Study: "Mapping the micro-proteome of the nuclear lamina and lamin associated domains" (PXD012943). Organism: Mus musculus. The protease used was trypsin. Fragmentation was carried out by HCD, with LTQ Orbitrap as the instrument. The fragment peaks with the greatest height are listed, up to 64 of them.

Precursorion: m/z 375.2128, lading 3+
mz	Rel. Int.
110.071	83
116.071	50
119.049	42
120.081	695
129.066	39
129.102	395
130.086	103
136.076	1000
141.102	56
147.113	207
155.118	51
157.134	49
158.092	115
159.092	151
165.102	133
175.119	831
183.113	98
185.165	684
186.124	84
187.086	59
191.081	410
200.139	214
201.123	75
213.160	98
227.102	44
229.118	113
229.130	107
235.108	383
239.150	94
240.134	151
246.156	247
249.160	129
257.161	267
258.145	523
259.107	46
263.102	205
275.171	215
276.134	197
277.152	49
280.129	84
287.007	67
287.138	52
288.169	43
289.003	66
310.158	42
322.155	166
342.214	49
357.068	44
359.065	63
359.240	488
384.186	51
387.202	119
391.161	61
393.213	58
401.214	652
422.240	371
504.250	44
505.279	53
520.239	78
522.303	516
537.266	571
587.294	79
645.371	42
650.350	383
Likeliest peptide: KEYSRTLAR (confident)
PTMs: none | Chemical formula: C48H82N16O15 | Mass error: +1.8 ppm | Backbone bonds with an ion: 4 of 8 | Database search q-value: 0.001 | Protein's organism: Mus musculus | Observed mass: 1122.617 Da | Stretches of unproven order: K1-E2, Y3-T6
Peak labels: 175.119 y1, 246.156 y2, 359.240 y3, 258.145 b2, 158.092 y1-NH3, 229.130 y2-NH3, 342.214 y3-NH3, 240.134 b2-H2O, 393.213 a3, 136.076 imm(Y)